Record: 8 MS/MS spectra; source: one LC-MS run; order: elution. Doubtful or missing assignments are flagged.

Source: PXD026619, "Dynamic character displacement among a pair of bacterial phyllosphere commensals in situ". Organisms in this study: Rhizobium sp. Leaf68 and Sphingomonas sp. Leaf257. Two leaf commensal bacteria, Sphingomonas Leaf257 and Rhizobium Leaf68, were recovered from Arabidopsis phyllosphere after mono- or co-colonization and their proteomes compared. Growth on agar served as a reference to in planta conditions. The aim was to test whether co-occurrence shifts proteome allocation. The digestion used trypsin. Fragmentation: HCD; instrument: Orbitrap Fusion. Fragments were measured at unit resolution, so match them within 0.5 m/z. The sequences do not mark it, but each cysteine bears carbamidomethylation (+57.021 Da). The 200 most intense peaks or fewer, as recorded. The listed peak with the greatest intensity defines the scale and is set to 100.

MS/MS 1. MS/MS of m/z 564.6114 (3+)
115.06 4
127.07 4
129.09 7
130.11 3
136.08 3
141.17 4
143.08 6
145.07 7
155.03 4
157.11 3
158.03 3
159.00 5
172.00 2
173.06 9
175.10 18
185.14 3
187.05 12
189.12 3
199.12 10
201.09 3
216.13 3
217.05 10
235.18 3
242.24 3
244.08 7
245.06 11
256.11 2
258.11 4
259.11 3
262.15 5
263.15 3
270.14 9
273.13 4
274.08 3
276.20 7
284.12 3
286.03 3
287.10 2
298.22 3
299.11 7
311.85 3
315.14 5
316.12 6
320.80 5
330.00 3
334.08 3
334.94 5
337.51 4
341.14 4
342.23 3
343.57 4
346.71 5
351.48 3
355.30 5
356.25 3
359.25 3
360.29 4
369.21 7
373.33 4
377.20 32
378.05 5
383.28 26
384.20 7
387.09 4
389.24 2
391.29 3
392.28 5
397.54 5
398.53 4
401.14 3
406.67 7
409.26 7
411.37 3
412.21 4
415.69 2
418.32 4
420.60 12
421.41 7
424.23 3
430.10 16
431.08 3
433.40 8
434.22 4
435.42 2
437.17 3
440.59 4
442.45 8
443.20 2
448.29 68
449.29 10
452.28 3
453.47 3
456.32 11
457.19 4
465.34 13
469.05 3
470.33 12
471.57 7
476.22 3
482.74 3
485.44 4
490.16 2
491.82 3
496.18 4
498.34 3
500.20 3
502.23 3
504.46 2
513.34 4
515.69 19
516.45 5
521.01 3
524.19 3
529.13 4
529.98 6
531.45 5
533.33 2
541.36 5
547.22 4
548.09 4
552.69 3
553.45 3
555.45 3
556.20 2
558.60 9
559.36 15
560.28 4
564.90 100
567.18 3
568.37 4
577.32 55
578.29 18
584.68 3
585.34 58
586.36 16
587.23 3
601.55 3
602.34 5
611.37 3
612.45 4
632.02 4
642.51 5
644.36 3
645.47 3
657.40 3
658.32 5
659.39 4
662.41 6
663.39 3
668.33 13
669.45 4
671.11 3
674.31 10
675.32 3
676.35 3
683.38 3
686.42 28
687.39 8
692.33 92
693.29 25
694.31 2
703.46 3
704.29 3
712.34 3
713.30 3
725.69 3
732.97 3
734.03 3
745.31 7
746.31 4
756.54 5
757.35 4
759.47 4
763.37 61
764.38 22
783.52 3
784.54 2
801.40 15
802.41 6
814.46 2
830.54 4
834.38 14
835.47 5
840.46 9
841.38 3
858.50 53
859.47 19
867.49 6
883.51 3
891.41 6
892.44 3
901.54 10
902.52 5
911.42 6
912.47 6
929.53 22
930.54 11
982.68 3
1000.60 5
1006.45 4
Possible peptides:
1. RLLSDTN(deam)GAADEATTR (99%)
Elemental formula: C67H114N22O29
Matched intensity: 50%
Neutral mass: 1690.812 Da
Fragment ions:
| m/z | ion |
|---|---|
| 692.33 | y6 |
| 448.29 | y4 |
| 763.37 | y7 |
| 585.34 | b5 |
| 577.32 | y5 |
| 858.50 | b8 |
| 377.20 | y3 |
| 686.42 | b6 |
| 383.28 | b3 |
| 693.29 | y6 M+1 |
| 764.38 | y7 M+1 |
| 929.53 | b9 |
| 859.47 | b8 M+1 |
| 175.10 | y1 |
| 578.29 | y5 M+1 |
| 586.36 | b5 M+1 |
| 801.40 | b7 |
| 834.38 | y8 |
| 668.33 | b6-H2O |
| 465.34 | b9++ |
| 470.33 | b4 |
| 930.54 | b9 M+1 |
| 456.32 | b9-H2O++ |
| 449.29 | y4 M+1 |
| 674.31 | y6-H2O |
| 840.46 | b8-H2O |
| 270.14 | b2 |
| 687.39 | b6 M+1 |
| 384.20 | b3 M+1 |
| 276.20 | y2 |
| 891.41 | y9 |
| 802.41 | b7 M+1 |
| 835.47 | y8 M+1 |
| 378.05 | y3 M+1 |
| 1000.60 | b10 |
| 669.45 | b6-H2O M+1 |
| 1006.45 | y10 |
| 892.44 | y9 M+1 |

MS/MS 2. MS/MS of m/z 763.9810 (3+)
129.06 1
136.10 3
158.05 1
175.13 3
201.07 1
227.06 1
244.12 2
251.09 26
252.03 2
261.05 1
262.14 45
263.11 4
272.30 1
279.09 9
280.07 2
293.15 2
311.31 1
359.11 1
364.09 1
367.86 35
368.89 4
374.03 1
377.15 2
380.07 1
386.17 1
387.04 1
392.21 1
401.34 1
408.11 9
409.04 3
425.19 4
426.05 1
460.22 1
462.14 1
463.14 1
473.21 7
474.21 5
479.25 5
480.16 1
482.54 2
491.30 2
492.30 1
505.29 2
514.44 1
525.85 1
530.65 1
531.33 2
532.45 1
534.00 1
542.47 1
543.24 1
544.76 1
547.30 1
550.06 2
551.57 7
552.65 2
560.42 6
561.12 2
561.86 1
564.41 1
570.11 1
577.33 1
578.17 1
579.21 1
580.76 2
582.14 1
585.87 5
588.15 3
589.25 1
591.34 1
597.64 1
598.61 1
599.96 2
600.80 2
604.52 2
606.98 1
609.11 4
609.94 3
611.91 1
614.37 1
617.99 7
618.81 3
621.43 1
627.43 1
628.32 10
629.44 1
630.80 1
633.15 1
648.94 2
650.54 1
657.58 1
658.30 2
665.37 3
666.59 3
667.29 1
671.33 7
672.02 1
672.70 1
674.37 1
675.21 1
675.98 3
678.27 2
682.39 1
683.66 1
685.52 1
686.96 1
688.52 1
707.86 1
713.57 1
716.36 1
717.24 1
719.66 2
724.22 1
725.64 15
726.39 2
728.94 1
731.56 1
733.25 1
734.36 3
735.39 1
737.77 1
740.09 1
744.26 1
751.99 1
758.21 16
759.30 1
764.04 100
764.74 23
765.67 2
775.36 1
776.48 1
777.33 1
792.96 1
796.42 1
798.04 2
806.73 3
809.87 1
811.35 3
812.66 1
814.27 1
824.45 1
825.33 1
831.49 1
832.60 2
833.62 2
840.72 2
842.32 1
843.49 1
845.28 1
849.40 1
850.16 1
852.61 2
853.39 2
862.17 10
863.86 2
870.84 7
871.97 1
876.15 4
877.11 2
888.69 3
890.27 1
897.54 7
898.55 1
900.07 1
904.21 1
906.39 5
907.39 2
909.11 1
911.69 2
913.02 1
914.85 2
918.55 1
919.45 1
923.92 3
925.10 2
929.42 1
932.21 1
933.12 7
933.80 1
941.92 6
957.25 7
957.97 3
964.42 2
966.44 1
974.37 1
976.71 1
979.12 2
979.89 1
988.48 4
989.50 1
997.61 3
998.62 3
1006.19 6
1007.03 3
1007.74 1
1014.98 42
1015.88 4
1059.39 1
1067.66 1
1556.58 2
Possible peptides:
1. DYEAAGAFDDDRN(deam)DSRNDSR (98%)
Elemental formula: C90H132N30O41
Matched intensity: 45%
Neutral mass: 2288.921 Da
Fragment ions:
| m/z | ion |
|---|---|
| 262.14 | y2 |
| 1014.98 | b18++ |
| 367.86 | y6++ |
| 251.09 | a2 |
| 758.21 | p-H2O+++ |
| 725.64 | y19+++ |
| 628.32 | y17+++ |
| 862.17 | y15-H2O++ or y15-NH3++ |
| 408.11 | b3 |
| 279.09 | b2 |
| 897.54 | y16-H2O++ |
| 473.21 | y4-H2O |
| 870.84 | y15++ |
| 957.25 | b17++ |
| 617.99 | y10++ |
| 933.12 | y17-H2O++ |
| 941.92 | y17++ |
| 906.39 | y16++ |
| 585.87 | b11++ |
| 479.25 | b4 |
| 425.19 | y7++ |
| 734.36 | y6 |
| 136.10 | imm. Y |
| 175.13 | y1 |
| 409.04 | b3 M+1 |
| 1556.58 | b14 |
| 678.27 | b7 |
| 491.30 | y4 |
| 377.15 | y3 |
| 964.42 | y8 |
| 480.16 | b4 M+1 |
| 735.39 | y6 M+1 |
| 825.33 | b8 |

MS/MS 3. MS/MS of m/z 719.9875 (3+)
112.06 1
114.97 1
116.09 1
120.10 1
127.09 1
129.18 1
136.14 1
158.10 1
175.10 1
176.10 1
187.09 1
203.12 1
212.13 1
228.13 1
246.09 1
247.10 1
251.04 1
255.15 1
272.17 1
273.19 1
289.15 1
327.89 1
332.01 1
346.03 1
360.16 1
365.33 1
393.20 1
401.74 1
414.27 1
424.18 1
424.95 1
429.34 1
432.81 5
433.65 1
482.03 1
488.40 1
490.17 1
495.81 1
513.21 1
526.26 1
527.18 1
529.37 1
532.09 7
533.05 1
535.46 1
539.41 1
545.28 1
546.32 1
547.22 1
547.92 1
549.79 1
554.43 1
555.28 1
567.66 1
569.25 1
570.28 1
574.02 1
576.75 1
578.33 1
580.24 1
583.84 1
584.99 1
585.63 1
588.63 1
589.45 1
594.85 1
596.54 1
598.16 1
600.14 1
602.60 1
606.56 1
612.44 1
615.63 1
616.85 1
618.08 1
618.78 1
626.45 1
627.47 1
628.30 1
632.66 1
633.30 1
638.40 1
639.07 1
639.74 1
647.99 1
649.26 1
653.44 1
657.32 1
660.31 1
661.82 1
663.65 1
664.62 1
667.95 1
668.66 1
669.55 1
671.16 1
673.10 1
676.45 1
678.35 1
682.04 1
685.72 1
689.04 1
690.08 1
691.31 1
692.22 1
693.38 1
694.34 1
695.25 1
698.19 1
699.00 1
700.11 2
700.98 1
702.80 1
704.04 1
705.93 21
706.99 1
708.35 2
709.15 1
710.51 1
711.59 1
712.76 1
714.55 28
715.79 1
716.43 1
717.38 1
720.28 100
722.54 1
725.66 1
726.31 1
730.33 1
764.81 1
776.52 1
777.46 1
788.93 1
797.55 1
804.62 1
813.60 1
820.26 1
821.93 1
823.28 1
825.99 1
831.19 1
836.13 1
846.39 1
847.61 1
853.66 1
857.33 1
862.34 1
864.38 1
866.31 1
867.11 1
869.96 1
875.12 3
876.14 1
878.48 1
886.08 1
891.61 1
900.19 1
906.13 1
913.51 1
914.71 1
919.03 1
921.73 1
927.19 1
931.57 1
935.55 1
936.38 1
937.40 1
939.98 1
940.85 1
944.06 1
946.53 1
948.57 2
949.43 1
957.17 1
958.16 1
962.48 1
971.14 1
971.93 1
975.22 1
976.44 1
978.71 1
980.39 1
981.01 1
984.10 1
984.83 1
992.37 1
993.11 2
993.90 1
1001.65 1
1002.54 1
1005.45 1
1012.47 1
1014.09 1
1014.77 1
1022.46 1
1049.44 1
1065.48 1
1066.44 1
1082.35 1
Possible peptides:
1. (carb)-AMFGDRTNENDRYGQANR (35%)
Neutral mass: 2156.941 Da
Fragment ions:
| m/z | ion |
|---|---|
| 532.09 | y13+++ |
| 432.81 | y7++ |
| 708.35 | y6 |
| 175.10 | y1 |
| 638.40 | y16+++ |
| 246.09 | b2 |
| 992.37 | b17++ |

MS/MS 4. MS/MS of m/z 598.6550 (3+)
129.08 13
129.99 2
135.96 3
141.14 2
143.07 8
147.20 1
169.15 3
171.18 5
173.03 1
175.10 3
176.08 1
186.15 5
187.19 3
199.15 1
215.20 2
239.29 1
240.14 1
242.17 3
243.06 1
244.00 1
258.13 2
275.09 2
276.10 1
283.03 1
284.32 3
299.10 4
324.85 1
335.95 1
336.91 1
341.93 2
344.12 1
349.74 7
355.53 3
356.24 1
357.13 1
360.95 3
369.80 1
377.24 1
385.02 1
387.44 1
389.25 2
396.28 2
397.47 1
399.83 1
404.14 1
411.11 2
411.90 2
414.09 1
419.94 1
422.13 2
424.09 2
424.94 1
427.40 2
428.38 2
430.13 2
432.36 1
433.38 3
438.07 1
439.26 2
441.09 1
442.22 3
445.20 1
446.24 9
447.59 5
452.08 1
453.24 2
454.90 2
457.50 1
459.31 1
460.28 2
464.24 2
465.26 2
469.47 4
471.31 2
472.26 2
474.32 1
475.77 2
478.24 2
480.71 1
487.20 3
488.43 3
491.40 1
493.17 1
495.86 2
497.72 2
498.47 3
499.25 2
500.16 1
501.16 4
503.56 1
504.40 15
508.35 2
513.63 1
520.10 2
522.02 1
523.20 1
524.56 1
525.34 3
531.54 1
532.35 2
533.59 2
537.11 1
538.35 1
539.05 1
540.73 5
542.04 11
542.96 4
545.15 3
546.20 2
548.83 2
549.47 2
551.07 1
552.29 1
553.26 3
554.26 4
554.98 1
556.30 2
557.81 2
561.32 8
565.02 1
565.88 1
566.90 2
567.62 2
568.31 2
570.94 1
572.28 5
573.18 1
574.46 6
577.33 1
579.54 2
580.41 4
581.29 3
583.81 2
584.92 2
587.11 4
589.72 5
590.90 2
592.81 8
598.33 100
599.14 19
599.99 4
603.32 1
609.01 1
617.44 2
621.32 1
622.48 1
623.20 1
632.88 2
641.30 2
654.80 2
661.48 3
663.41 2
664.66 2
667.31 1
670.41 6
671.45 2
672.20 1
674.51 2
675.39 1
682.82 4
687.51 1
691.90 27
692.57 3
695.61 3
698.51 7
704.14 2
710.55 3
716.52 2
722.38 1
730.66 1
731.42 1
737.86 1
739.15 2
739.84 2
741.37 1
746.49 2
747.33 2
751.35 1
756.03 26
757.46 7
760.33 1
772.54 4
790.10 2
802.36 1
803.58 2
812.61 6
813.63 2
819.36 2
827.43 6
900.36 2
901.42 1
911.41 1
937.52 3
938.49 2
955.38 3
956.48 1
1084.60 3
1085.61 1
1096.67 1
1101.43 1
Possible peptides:
1. GLLKGQIEQEHN(deam)GLTR (95%)
Elemental formula: C76H128N24O26
Matched intensity: 25%
Neutral mass: 1792.943 Da
Fragment ions:
| m/z | ion |
|---|---|
| 691.90 | y12++ |
| 756.03 | y13++ |
| 504.40 | y13+++ |
| 542.04 | y14+++ |
| 446.24 | y4 |
| 143.07 | a2 |
| 592.81 | p-H2O+++ |
| 561.32 | y5 |
| 349.74 | y6++ |
| 698.51 | y6 |
| 812.61 | y14++ |
| 827.43 | y7 |
| 171.18 | b2 |
| 580.41 | b6-NH3 |
| 710.55 | b7 |
| 175.10 | y1 |
| 1084.60 | y9 |
| 478.24 | y8++ |
| 389.25 | y3 |
| 1085.61 | y9 M+1 |
| 1096.67 | b10 |

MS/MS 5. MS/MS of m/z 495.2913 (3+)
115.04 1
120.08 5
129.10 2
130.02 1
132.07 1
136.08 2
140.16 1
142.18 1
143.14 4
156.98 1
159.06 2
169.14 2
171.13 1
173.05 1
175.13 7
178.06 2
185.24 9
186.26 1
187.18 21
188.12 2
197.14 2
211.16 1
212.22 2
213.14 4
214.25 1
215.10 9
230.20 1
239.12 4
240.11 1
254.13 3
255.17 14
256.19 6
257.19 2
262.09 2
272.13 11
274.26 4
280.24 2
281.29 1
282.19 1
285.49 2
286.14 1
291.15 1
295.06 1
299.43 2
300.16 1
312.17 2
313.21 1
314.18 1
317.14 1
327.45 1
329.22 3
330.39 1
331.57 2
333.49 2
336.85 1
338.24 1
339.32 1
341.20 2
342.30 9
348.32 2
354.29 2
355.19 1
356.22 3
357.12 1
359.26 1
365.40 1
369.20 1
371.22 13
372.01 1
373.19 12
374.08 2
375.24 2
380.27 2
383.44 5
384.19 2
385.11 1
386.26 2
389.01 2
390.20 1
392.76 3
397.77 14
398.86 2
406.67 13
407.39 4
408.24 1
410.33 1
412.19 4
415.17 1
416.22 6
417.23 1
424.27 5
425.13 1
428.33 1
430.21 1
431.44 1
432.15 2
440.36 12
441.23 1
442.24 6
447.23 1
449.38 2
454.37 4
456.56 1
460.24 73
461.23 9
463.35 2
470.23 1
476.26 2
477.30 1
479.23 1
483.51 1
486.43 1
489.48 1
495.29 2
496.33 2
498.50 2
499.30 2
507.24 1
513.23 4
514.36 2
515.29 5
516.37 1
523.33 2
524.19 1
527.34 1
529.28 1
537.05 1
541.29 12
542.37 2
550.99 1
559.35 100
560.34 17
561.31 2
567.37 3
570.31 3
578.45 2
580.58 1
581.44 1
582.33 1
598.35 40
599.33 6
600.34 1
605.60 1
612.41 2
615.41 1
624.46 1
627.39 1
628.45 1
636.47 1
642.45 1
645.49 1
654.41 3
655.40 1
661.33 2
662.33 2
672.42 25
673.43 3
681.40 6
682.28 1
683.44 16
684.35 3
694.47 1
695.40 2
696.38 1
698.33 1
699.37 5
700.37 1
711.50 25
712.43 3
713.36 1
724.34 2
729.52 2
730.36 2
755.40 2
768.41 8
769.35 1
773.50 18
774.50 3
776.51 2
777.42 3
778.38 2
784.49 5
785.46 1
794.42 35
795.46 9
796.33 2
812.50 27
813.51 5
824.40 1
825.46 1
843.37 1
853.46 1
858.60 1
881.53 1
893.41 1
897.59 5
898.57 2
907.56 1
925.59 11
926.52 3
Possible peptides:
1. VRN(deam)GLGITIVSTPR (99%)
Elemental formula: C64H114N20O20
Matched intensity: 61%
Neutral mass: 1482.852 Da
Fragment ions:
| m/z | ion |
|---|---|
| 559.35 | y5 |
| 460.24 | y4 |
| 598.35 | b6 |
| 794.42 | b8-H2O |
| 812.50 | b8 |
| 711.50 | b7 |
| 672.42 | y6 |
| 187.18 | y3++ |
| 773.50 | y7 |
| 560.34 | y5 M+1 |
| 397.77 | b8-H2O++ |
| 255.17 | y2-NH3 |
| 371.22 | b3 |
| 406.67 | b8++ |
| 373.19 | y3 |
| 541.29 | b5 |
| 925.59 | b9 |
| 272.13 | y2 |
| 795.46 | b8-H2O M+1 |
| 461.23 | y4 M+1 |
| 215.10 | b4++ |
| 175.13 | y1 |
| 442.24 | y4-H2O |
| 599.33 | b6 M+1 |
| 813.51 | b8 M+1 |
| 239.12 | b2-NH3 |
| 712.43 | b7 M+1 |
| 254.13 | y2-H2O |
| 774.50 | y7 M+1 |
| 673.43 | y6 M+1 |
| 654.41 | y6-H2O |
| 523.33 | b5-H2O |
| 374.08 | y3 M+1 |
| 655.40 | y6-H2O M+1 |
| 524.19 | b5-H2O M+1 |

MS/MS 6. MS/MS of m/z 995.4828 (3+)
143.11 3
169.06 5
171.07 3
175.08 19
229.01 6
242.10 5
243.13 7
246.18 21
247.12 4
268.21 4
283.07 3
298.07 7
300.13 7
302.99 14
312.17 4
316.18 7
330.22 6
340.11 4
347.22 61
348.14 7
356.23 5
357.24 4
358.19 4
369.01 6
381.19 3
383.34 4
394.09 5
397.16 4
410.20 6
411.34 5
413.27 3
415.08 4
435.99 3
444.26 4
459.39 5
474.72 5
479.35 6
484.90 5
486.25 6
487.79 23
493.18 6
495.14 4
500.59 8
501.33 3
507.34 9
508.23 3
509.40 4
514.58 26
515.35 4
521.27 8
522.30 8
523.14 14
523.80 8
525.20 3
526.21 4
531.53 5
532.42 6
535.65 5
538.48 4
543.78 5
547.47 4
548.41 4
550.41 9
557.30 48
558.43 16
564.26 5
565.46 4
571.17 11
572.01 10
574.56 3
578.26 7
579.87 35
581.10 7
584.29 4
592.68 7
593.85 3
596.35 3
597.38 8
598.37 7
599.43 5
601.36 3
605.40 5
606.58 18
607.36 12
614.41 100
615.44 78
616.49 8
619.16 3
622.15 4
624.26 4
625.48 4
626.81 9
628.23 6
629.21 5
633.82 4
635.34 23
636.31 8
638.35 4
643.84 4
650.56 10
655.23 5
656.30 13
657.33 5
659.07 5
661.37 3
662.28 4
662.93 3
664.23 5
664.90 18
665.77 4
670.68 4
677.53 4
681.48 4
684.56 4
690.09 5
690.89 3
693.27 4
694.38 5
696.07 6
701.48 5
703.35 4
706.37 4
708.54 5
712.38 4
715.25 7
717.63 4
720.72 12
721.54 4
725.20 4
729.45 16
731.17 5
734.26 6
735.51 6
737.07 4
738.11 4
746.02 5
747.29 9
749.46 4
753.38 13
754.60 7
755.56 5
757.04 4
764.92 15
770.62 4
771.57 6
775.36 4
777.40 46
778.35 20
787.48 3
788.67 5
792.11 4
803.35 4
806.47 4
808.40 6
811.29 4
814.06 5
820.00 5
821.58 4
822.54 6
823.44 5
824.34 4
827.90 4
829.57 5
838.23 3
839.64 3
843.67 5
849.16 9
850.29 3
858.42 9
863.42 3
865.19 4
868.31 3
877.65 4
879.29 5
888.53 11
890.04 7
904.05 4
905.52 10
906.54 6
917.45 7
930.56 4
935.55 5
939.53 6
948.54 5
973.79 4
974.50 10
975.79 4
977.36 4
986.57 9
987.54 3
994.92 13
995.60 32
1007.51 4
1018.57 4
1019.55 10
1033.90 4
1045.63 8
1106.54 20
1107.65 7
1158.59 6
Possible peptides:
1. GSGRYNPANGALAVEADAYSNQYGPITAR picked at isotope +1 (99%)
Elemental formula: C128H195N39O44
Matched intensity: 37%
Neutral mass: 2983.427 Da (M+1 peak)
Fragment ions:
| m/z | ion |
|---|---|
| 614.41 | y6 |
| 347.22 | y3 |
| 557.30 | y5 |
| 777.40 | y7 |
| 579.87 | b12++ |
| 487.79 | b10++ |
| 635.34 | b6 |
| 246.18 | y2 |
| 1106.54 | y10 |
| 778.35 | y7 M+1 |
| 175.08 | y1 |
| 664.90 | b14++ |
| 558.43 | y5 M+1 |
| 729.45 | b15++ |
| 764.92 | b16++ |
| 656.30 | b14-NH3++ or b14-H2O++ |
| 888.53 | y8-NH3 |
| 1019.55 | y9 |
| 974.50 | b10 |
| 905.52 | y8 |
| 597.38 | y6-NH3 |
| 521.27 | b5 |
| 636.31 | b6 M+1 |
| 917.45 | b9 |
| 1107.65 | y10 M+1 |
| 906.54 | y8 M+1 |
| 1158.59 | b12 |
| 358.19 | b4 |
| 803.35 | b8 |

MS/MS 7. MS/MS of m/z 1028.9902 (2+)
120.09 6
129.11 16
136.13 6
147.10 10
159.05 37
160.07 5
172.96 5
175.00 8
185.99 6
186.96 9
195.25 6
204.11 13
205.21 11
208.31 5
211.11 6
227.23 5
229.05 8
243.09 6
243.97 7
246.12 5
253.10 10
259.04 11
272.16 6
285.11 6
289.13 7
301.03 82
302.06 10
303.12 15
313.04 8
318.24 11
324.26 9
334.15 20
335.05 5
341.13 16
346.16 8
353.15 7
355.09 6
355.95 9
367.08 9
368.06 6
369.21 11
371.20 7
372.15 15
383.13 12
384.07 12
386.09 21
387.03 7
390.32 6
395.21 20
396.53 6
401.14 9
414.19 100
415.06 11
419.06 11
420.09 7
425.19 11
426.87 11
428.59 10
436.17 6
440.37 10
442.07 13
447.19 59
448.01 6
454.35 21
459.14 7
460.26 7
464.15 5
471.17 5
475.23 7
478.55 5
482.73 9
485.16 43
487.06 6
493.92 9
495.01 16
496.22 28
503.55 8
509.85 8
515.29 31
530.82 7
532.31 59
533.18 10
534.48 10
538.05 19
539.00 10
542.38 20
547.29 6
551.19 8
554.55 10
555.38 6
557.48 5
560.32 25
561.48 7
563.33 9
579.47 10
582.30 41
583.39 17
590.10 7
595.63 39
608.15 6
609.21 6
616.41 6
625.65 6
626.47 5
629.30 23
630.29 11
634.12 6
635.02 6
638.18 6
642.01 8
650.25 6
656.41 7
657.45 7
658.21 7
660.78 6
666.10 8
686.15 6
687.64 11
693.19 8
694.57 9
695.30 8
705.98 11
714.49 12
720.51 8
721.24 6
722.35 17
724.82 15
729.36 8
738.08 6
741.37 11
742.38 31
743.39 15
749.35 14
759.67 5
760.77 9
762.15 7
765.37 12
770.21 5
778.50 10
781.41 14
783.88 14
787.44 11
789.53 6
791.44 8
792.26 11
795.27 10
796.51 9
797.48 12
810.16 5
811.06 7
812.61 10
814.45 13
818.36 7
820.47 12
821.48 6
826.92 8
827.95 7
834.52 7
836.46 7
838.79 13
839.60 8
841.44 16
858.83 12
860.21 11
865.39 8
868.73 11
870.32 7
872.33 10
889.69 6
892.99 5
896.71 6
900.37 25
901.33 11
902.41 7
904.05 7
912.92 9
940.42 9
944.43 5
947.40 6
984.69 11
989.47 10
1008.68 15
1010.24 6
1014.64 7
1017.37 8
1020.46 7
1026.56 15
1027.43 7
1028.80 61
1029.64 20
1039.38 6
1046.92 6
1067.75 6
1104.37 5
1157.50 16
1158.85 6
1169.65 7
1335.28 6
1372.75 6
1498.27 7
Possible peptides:
1. (carb)-AWIAGSSATNDVVFNNYGK (90%)
Elemental formula: C91H133N25O30
Matched intensity: 23%
Neutral mass: 2055.966 Da
Fragment ions:
| m/z | ion |
|---|---|
| 414.19 | b3 |
| 301.03 | b2 |
| 485.16 | b4 |
| 595.63 | y5 |
| 159.05 | imm. W |
| 742.38 | y6 |
| 629.30 | b6 |
| 386.09 | a3 |
| 542.38 | b5 |
| 129.11 | y1-H2O |
| 841.44 | y7 |
| 743.39 | y6 M+1 |
| 204.11 | y2 |
| 630.29 | b6 M+1 |
| 787.44 | b8 |
| 415.06 | b3 M+1 |
| 147.10 | y1 |
| 940.42 | y8 |
| 367.08 | y3 |
| 1169.65 | y10 |
| 136.13 | imm. Y |
| 120.09 | imm. F |

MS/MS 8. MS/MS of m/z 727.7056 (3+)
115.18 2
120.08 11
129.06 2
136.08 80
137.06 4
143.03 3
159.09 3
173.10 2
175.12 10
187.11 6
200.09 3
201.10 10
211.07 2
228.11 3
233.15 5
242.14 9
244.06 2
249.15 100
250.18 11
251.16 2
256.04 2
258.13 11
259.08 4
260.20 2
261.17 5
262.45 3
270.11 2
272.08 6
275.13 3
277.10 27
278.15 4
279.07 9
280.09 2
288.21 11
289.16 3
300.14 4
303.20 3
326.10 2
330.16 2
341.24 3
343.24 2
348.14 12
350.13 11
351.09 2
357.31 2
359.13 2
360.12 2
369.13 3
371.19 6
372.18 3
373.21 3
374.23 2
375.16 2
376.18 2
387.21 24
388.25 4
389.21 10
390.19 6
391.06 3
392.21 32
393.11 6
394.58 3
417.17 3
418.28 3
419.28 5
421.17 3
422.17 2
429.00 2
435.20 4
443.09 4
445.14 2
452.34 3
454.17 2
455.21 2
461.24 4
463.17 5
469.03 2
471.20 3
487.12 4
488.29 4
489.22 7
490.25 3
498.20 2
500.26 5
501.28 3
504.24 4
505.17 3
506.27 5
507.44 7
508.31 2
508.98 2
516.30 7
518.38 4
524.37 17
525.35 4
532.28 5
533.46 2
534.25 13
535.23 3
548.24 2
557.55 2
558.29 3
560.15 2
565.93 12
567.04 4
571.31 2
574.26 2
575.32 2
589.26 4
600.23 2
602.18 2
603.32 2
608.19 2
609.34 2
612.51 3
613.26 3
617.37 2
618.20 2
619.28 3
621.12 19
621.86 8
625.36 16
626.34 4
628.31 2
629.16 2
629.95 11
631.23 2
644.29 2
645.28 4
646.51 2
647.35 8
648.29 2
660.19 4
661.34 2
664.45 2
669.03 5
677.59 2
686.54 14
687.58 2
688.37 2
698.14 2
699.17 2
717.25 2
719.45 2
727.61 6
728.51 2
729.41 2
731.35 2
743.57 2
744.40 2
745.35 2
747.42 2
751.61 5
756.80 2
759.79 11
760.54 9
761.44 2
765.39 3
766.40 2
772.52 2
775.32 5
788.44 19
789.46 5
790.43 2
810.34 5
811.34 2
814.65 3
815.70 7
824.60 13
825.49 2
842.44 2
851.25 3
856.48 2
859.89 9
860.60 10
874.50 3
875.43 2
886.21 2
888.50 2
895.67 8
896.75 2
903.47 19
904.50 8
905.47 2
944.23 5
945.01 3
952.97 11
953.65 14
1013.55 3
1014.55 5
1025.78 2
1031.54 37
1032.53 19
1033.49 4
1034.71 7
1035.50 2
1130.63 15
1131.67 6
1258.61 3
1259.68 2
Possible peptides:
1. LYN(deam)AAEFLQVQDYTHVLR (98%)
Elemental formula: C100H149N25O30
Matched intensity: 51%
Neutral mass: 2180.095 Da
Fragment ions:
| m/z | ion |
|---|---|
| 249.15 | a2 |
| 136.08 | imm. Y |
| 1031.54 | y8 |
| 392.21 | b3 |
| 277.10 | b2 |
| 387.21 | y3 |
| 1032.53 | y8 M+1 |
| 788.44 | y6 |
| 903.47 | y7 |
| 524.37 | y4 |
| 625.36 | y5 |
| 1130.63 | y9 |
| 686.54 | y11++ |
| 534.25 | b5 |
| 824.60 | y13++ |
| 565.93 | y9++ |
| 288.21 | y2 |
| 120.08 | imm. F |
| 759.79 | y12++ |
| 629.95 | y10++ |
| 952.97 | y16++ |
| 175.12 | y1 |
| 859.89 | y14++ |
| 895.67 | y15++ |
| 904.50 | y7 M+1 |
| 1131.67 | y9 M+1 |
| 393.11 | b3 M+1 |
| 463.17 | b4 |
| 789.46 | y6 M+1 |
| 810.34 | b7 |
| 388.25 | y3 M+1 |
| 525.35 | y4 M+1 |
| 626.34 | y5 M+1 |
| 645.28 | b6-H2O |
| 535.23 | b5 M+1 |
| 1013.55 | y8-H2O |
| 1258.61 | y10 |
| 375.16 | b3-NH3 |
| 1259.68 | y10 M+1 |
| 811.34 | b7 M+1 |